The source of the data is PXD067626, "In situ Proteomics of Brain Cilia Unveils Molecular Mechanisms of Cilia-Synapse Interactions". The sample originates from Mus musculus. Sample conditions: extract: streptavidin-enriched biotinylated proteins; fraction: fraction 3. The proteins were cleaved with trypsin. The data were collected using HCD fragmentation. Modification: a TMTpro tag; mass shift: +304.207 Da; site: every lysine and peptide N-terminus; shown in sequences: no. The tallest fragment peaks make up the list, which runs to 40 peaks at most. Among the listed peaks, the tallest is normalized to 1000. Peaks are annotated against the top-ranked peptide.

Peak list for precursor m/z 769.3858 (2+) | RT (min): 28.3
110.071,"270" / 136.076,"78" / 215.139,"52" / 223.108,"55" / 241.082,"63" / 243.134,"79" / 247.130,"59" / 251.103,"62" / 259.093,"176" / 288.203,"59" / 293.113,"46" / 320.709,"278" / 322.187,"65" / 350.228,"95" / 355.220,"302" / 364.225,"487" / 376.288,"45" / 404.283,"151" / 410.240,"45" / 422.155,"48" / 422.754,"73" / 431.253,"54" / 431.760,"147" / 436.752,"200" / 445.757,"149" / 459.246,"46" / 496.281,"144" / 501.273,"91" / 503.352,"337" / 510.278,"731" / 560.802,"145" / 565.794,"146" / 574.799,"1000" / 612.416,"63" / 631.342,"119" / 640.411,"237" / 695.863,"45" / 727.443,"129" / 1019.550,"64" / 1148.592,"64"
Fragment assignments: b1+ +V at 404.283, b2+ +V at 503.352, b3+ +H at 640.411, b4+ +S at 727.443, b5++ +Y at 445.757, b6+ +E at 1019.550, b6++ at 510.278, b7+ +E at 1148.592, b7++ at 574.799, b8++ +L at 631.342, b9++ +E at 695.863, y2-H2O+ at 259.093, b5-H2O++ at 436.752, b6-H2O++ at 501.273, b7-H2O++ at 565.794, a1+ at 376.288, a3+ at 612.416, internal EL-CO at 215.139, internal SY-CO at 223.108, internal EL at 243.134, internal SY at 251.103, internal YE at 293.113, internal YEE at 422.155, imm. H at 110.071, imm. Y at 136.076
Best candidate: VVHSYEELEE 99%
Chemical formula: C62[13C]7H105N13[15N]2O24
Error: -4.0 ppm
Bond coverage: 9 of 9
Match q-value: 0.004
Neutral mass: 1536.757 Da
Order not shown by the fragments: none